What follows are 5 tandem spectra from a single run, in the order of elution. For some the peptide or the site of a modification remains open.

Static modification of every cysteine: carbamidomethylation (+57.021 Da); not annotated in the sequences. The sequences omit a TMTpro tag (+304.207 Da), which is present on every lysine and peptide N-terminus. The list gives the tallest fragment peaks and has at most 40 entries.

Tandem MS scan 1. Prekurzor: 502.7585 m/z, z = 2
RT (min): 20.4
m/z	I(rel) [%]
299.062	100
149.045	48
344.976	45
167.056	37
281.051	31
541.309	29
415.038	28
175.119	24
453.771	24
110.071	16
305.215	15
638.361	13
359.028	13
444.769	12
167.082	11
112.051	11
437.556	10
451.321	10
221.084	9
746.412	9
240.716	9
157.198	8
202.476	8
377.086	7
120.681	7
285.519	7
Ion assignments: -
Rank 1: no peptide assigned

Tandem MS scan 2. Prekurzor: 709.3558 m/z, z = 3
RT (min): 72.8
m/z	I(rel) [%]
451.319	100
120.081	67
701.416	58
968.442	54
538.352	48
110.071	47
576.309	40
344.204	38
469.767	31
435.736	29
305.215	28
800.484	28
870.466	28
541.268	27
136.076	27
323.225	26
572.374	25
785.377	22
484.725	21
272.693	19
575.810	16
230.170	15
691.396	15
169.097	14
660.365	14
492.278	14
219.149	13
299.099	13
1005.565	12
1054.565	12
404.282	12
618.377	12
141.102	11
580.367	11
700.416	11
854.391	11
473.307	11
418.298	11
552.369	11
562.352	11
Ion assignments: {"451.32": "y1", "538.35": "y2", "701.42": "y3", "800.48": "y4", "404.28": "b1", "785.38": "b4", "473.31": "b2-H3PO4", "572.37": "b3-H3PO4", "854.39": "b5-H3PO4", "968.44": "b6-H3PO4", "120.08": "Imm-F", "136.08": "Imm-Y", "305.22": "intact tag"}
Rank 1: VS[Phospho]VDS[Phospho]NLFVYSK - 0.99
PTMs: phosphorylation on S2 and phosphorylation on S5
Molecular formula: C78[13C]14H148N16[15N]4O32P2
Precursor mass error: +2.9 ppm
Bond coverage: 6 of 11
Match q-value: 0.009
Protein: DmX-like protein 2 (DMXL2, Q8TDJ6)
Residues the ladder does not order: S2-D4, S5-F8

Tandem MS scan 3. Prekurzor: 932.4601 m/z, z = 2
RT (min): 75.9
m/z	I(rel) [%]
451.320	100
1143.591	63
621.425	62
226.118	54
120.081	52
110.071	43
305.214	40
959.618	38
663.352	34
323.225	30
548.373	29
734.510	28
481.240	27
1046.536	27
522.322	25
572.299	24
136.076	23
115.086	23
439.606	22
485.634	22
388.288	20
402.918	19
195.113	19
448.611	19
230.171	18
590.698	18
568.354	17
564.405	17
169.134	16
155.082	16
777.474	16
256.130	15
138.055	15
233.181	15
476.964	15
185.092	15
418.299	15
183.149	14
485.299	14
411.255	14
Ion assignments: -
Rank 1: none found

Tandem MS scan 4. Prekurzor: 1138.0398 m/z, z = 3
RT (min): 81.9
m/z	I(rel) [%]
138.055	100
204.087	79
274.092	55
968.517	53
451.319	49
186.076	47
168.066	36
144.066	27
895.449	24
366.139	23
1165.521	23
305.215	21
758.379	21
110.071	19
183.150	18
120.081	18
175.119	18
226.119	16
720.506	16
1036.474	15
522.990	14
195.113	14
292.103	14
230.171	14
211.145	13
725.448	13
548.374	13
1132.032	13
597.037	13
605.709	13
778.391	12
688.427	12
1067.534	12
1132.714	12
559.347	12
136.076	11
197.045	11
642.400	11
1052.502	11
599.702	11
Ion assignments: -
Rank 1: unknown

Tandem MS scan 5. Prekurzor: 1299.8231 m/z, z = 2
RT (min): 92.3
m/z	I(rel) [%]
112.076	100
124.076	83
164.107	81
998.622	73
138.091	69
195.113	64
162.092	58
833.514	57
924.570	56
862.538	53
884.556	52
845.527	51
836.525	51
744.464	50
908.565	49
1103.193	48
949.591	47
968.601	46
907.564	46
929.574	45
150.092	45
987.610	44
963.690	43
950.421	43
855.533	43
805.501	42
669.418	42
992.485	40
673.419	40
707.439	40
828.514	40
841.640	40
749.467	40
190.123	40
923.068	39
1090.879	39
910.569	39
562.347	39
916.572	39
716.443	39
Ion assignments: {"862.54": "y6", "744.46": "b5", "1103.19": "y14-H2O++"}
Rank 1: AAVTPGKKAAATPAK - 0.55

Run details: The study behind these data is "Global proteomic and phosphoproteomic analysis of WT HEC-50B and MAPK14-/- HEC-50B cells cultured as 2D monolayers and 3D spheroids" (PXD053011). The analysed material came from Homo sapiens. The sample: strain: HEC-50B; material: cells; time: 12 days culture; extract: phosphopeptides (Fe-NTA enrichment); mixed conditions: wild type and MAPK14 knockout, 2D monolayer and 3D spheroid; fraction: 1. The digestion used trypsin. Mass spectrometer: Orbitrap Exploris 480. Fragmentation method: HCD.